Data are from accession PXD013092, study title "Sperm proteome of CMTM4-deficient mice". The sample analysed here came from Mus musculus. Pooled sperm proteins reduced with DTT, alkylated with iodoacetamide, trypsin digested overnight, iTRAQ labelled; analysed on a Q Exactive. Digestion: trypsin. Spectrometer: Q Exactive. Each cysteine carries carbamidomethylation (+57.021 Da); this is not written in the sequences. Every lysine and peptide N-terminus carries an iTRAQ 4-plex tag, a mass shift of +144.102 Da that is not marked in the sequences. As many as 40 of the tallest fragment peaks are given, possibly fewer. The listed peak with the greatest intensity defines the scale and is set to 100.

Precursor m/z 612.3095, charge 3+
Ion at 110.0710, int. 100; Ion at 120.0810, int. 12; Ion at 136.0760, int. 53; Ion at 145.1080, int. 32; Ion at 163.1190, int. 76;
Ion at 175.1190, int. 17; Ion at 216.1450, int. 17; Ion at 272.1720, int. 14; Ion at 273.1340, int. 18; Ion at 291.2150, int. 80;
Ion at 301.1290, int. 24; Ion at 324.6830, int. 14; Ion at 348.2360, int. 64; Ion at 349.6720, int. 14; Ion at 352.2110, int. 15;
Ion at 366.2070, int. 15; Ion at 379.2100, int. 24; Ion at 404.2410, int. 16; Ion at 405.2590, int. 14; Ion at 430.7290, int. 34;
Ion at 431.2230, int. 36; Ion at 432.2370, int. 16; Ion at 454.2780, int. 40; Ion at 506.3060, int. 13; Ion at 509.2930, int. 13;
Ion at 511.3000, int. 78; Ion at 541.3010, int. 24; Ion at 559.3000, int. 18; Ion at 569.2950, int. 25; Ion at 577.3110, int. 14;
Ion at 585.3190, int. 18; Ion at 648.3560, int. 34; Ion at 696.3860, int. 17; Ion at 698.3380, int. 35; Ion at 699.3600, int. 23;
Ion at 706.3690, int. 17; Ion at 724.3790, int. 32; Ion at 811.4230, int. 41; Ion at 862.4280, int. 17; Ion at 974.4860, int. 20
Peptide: AYPTFHYYHYGK
Confidence: high
Modifications: only the fixed ones
Molecular formula: C85[13C]6H119N19[15N]2O20
Monoisotopic mass: 1833.9082 Da
Bond coverage: 10 of 11
Source protein: Protein disulfide-isomerase A5 (Pdia5, Q921X9)
Organism: Mus musculus
Observed mass: 1833.907 Da
Assigned peaks:
Ion at 110.0710, int. 100 (imm. H); Ion at 120.0810, int. 12 (imm. F); Ion at 136.0760, int. 53 (imm. Y); Ion at 145.1080, int. 32 (intact tag); Ion at 163.1190, int. 76 (unassigned);
Ion at 175.1190, int. 17 (unassigned); Ion at 216.1450, int. 17 (b(1)); Ion at 272.1720, int. 14 (unassigned); Ion at 273.1340, int. 18 (internal HY-CO); Ion at 291.2150, int. 80 (y(1));
Ion at 301.1290, int. 24 (internal HY); Ion at 324.6830, int. 14 (y(4)²⁺); Ion at 348.2360, int. 64 (y(2)); Ion at 349.6720, int. 14 (unassigned); Ion at 352.2110, int. 15 (unassigned);
Ion at 366.2070, int. 15 (unassigned); Ion at 379.2100, int. 24 (b(2)); Ion at 404.2410, int. 16 (unassigned); Ion at 405.2590, int. 14 (unassigned); Ion at 430.7290, int. 34 (unassigned);
Ion at 431.2230, int. 36 (b(6)²⁺); Ion at 432.2370, int. 16 (unassigned); Ion at 454.2780, int. 40 (unassigned); Ion at 506.3060, int. 13 (unassigned); Ion at 509.2930, int. 13 (unassigned);
Ion at 511.3000, int. 78 (y(3)); Ion at 541.3010, int. 24 (unassigned); Ion at 559.3000, int. 18 (b(4)-H2O); Ion at 569.2950, int. 25 (unassigned); Ion at 577.3110, int. 14 (b(4));
Ion at 585.3190, int. 18 (unassigned); Ion at 648.3560, int. 34 (y(4)); Ion at 696.3860, int. 17 (a(5)); Ion at 698.3380, int. 35 (unassigned); Ion at 699.3600, int. 23 (unassigned);
Ion at 706.3690, int. 17 (b(5)-H2O); Ion at 724.3790, int. 32 (b(5)); Ion at 811.4230, int. 41 (y(5)); Ion at 862.4280, int. 17 (unassigned); Ion at 974.4860, int. 20 (y(6))